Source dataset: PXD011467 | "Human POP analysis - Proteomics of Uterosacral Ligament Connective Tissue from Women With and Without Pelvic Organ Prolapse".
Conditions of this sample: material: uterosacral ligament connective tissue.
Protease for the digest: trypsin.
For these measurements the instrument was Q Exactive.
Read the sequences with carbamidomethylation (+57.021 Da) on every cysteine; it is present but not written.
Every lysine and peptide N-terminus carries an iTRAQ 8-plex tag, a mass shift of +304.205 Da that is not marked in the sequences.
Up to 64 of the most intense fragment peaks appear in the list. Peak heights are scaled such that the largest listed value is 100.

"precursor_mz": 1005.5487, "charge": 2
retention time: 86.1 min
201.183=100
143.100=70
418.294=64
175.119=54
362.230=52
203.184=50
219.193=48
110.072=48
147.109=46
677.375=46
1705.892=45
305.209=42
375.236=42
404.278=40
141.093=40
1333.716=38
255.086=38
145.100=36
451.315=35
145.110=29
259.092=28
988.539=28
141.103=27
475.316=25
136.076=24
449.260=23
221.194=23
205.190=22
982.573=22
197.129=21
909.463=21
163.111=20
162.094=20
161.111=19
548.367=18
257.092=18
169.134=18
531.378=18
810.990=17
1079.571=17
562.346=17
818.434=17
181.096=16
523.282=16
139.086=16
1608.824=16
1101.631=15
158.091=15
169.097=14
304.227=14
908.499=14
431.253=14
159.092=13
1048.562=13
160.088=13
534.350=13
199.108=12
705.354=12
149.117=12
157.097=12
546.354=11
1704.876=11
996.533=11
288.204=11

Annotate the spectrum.
mz,ion
175.12,y1
375.24,y3
705.35,y6
818.43,y7
988.54,y9
1101.63,y10
1333.72,y12
362.23,b1
449.26,b2
562.35,b3
677.38,b4
909.46,b6
1079.57,b8
158.09,y1-NH3
431.25,b2-H2O
534.35,a3
996.53,p-H2O^2
305.21,intact tag

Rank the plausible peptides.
{"GSLDTMLGLLQSDLSR": "99%"}

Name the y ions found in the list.
y1, y3, y6, y7, y9, y10 and y12.

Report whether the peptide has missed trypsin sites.
No.

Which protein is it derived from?
Transforming growth factor beta-1-induced transcript 1 protein (TGFB1I1, O43294), residues 202 to 217.